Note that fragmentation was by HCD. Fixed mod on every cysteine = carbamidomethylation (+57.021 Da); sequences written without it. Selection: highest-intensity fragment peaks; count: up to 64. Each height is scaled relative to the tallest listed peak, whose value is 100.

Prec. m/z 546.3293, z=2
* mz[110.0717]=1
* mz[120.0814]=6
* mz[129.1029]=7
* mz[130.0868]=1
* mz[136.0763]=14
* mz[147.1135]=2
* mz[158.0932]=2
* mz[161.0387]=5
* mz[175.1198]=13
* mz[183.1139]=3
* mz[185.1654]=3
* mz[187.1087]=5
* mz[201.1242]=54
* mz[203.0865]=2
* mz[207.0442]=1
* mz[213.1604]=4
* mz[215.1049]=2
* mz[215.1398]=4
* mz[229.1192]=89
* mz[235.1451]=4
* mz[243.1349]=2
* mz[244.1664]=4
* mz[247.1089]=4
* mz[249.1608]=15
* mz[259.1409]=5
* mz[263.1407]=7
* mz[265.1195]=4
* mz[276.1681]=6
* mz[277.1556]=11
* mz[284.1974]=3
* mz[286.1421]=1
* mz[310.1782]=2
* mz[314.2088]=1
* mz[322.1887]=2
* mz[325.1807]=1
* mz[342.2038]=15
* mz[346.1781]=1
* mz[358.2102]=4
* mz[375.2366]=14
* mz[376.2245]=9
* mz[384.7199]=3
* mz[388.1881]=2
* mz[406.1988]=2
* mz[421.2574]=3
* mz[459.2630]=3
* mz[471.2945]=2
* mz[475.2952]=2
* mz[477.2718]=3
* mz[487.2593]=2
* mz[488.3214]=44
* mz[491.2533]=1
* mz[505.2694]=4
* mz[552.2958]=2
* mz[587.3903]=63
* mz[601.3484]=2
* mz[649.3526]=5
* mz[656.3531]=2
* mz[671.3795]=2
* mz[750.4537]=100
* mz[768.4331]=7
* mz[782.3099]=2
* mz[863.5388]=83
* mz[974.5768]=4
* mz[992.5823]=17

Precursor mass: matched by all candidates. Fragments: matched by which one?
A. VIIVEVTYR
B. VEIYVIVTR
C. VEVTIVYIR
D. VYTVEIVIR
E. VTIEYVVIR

B, namely VEIYVIVTR.

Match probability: 99%
Interpreted peaks: 136.0763 immonium Y | 158.0932 y1-17 | 175.1198 y1 | 185.1654 int VI-28 | 201.1242 a2 | 213.1604 int VI | 215.1398 int EI-28 | 229.1192 b2 | 235.1451 int YV-28 | 243.1349 int EI | 249.1608 int IY-28 | 259.1409 y2-17 | 263.1407 int YV | 276.1681 y2 | 277.1556 int IY | 314.2088 a3 | 342.2038 b3 | 358.2102 y3-17 | 375.2366 y3 | 376.2245 int IYV | 388.1881 int EIY-18 | 406.1988 int EIY | 471.2945 y4-17 | 475.2952 int YVIV | 477.2718 a4 | 487.2593 b4-18 | 488.3214 y4 | 505.2694 b4 | 587.3903 y5 | 750.4537 y6 | 863.5388 y7 | 974.5768 y8-18 | 992.5823 y8